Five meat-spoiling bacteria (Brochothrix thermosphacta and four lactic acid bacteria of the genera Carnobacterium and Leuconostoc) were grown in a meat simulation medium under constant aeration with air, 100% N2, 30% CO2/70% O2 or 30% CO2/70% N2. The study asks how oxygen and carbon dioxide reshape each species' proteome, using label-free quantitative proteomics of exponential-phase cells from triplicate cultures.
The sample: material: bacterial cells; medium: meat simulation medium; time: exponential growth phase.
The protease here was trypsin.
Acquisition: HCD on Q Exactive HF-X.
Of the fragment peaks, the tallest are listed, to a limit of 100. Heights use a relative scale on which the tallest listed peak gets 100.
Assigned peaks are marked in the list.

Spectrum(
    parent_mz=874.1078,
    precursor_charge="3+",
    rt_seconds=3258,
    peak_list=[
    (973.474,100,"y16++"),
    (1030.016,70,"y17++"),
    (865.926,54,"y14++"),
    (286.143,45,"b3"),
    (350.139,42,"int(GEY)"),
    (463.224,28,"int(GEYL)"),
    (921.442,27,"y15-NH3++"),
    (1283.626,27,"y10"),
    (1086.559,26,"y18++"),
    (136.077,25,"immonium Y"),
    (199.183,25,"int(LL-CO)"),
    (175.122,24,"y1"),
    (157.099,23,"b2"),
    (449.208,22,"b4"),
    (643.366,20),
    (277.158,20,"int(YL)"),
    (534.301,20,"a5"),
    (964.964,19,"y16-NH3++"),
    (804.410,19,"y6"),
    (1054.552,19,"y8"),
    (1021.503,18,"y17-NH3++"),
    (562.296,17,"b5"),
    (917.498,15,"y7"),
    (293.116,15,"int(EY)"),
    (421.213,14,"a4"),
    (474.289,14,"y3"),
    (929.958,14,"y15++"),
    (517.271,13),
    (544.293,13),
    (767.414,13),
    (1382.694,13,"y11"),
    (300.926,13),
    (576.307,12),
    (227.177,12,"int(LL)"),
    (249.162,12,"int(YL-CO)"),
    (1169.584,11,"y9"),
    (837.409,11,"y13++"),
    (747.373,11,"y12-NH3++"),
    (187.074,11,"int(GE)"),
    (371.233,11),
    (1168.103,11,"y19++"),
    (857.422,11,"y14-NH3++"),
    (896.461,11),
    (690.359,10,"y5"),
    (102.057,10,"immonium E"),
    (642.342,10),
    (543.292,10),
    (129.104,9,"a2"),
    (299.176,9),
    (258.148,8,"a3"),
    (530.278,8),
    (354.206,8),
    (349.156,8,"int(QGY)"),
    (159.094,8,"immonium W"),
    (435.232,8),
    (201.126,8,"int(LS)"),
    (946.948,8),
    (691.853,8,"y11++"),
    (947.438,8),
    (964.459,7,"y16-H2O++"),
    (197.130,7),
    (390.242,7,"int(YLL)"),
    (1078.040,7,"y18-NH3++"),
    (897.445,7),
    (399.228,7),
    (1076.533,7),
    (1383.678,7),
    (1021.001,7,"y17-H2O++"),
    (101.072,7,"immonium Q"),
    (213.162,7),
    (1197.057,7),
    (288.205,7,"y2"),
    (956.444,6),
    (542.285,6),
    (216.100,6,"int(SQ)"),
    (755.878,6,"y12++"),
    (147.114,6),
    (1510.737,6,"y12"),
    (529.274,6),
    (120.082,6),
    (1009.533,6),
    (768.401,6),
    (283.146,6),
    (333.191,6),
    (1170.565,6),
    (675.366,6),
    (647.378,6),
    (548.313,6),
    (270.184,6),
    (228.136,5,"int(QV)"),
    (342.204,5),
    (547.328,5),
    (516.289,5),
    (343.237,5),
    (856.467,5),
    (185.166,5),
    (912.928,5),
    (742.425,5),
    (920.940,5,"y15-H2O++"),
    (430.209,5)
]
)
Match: VGEYLLSQGYQVNDHLNSEWIR
Chance of being right: 99%
Formula: C117H174N32O37 | Intensity explained: 74% | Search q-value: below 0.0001